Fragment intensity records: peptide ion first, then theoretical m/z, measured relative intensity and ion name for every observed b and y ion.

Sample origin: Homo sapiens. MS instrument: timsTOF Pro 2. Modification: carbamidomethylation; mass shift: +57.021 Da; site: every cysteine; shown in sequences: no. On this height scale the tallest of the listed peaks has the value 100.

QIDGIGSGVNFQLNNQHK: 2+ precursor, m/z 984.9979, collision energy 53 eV
242.150 41 b2+
284.172 74 y2+
357.177 57 b3+
414.198 74 b4+
526.273 90 y4+
527.282 100 b5+
584.304 57 b6+
640.316 63 y5+
753.400 34 y6+
881.459 66 y7+
1028.527 59 y8+
1142.570 39 y9+
1298.660 38 y11+
1442.714 52 y13+
1443.723 39 b14+

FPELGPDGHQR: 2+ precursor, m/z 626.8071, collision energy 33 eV
374.171 60 b3+
440.236 34 y3+
487.255 47 b4+
497.258 69 y4+
544.277 38 b5+
612.285 27 y5+
641.329 22 b6+
709.338 100 y6+
756.356 47 b7+
766.359 81 y7+
879.443 60 y8+
1008.486 49 y9+
1078.495 21 b10+
1105.538 29 y10+

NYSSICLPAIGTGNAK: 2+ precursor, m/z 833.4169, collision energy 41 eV
365.146 36 b3+
547.283 100 y6+
565.262 87 b5+
731.405 58 y8+
828.457 46 y9+
941.541 42 y10+
1101.572 46 y11+

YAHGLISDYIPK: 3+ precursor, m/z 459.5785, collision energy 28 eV
244.166 53 y2+
372.167 63 b3+
429.188 90 b4+
520.313 100 y4+
542.272 91 b5+
635.340 49 y5+
655.356 14 b6+
722.372 50 y6+

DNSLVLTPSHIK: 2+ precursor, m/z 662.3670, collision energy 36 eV
230.077 59 b2+
317.109 59 b3+
397.256 57 y3+
430.193 63 b4+
484.288 48 y4+
529.262 22 b5+
581.341 90 y5+
682.388 25 y6+
743.393 48 b7+
795.472 85 y7+
840.446 31 b8+
894.541 32 y8+
1007.625 47 y9+
1094.657 100 y10+
1177.621 20 b11+

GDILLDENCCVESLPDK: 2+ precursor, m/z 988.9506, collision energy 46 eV
286.140 73 b3+
359.193 54 y3+
399.224 58 b4+
512.308 38 b5+
559.309 66 y5+
627.335 100 b6+
688.351 40 y6+
756.377 44 b7+
787.420 65 y7+
947.450 57 y8+
1221.524 47 y10+
1350.566 35 y11+
1418.593 84 b12+
1465.593 25 y12+
1578.677 25 y13+

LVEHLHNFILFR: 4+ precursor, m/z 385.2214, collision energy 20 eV
322.187 24 y2+
348.216 17 y5++
365.206 18 b6++
422.227 35 b7++
435.271 100 y3+
479.261 18 b4+
495.761 40 b8++
530.309 15 y8++
548.355 26 y4+
552.303 15 b9++
592.345 7 b5+
598.838 33 y9++
663.359 19 y10++
695.424 14 y5+
729.404 16 b6+
809.467 10 y6+
843.447 39 b7+
946.526 18 y7+
990.516 12 b8+
1059.610 18 y8+

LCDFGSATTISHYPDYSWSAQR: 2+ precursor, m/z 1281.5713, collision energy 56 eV
461.247 100 y4+
734.358 69 y6+
897.421 66 y7+
953.403 64 b9+
1109.501 21 y9+
1272.564 29 y10+

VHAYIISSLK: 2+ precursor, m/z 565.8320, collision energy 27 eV
237.135 54 b2+
260.197 61 y2+
308.172 72 b3+
347.229 72 y3+
434.261 48 y4+
471.235 53 b4+
547.345 71 y5+
584.319 54 b5+
660.429 45 y6+
697.403 44 b6+
784.435 35 b7+
823.492 33 y7+
871.467 50 b8+
894.529 100 y8+
984.551 56 b9+

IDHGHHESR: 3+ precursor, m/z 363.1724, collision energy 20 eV
229.118 47 b2+
262.151 45 y2+
264.630 81 y4++
361.670 59 y6++
391.194 41 y3+
430.200 53 y7++
487.713 100 y8++
528.253 30 y4+
560.258 33 b5+
665.311 31 y5+
697.316 36 b6+
722.333 46 y6+

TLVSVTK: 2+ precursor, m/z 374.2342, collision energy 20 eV
248.160 18 y2+
347.229 14 y3+
434.261 52 y4+
500.308 13 b5+
533.329 100 y5+
646.413 30 y6+

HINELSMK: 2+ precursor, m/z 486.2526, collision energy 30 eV
278.153 49 y2+
365.185 69 y3+
365.193 57 b3+
478.269 18 y4+
494.236 100 b4+
607.312 34 y5+
607.320 57 b5+
694.352 73 b6+
721.355 81 y6+
825.392 14 b7+
834.439 78 y7+